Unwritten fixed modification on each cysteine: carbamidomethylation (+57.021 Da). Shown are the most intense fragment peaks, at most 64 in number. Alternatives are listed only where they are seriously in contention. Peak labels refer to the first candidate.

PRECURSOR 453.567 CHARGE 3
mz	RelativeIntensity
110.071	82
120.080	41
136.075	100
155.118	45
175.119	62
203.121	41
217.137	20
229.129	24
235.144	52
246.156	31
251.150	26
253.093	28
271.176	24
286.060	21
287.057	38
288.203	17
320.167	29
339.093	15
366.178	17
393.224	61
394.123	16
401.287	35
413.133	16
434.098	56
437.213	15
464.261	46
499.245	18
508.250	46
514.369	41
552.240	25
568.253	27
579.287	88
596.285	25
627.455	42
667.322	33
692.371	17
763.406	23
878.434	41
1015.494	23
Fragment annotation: 175.119 is y1 +R | 246.156 is y2 +A | 393.224 is y3 +F | 464.261 is y4 +A | 579.287 is y5 +D | 692.371 is y6 +L | 763.406 is y7 +A | 878.434 is y8 +D | 1015.494 is y9 +H | 508.250 is y9²⁺ | 596.285 is b5 | 667.322 is b6 +A | 229.129 is y2-NH3 | 499.245 is y9-H2O²⁺ | 203.121 is a2 | 251.150 is int. IH | 253.093 is int. HD | 366.178 is int. IHD | 437.213 is int. IHDA | 110.071 is imm(H) | 120.080 is imm(F)
Match: VMIHDALDAFAR
Chance of being right: 99%
Mods: none; Chemical formula: C60H95N17O17S; Explained intensity: 56%; Neutral mass: 1357.679 Da; Order not fixed by the main ion series: V1-I3

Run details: Metaproteomic analysis of biological traces recovered from historical garments to identify proteins from humans, microbes and other organisms. Thirteen textile samples were analysed. Experimental condition: material: biological traces on historical clothing; extract: SDS-PAGE single band, trypsin digest. Proteins were proteolysed with trypsin. Spectra from Orbitrap Astral.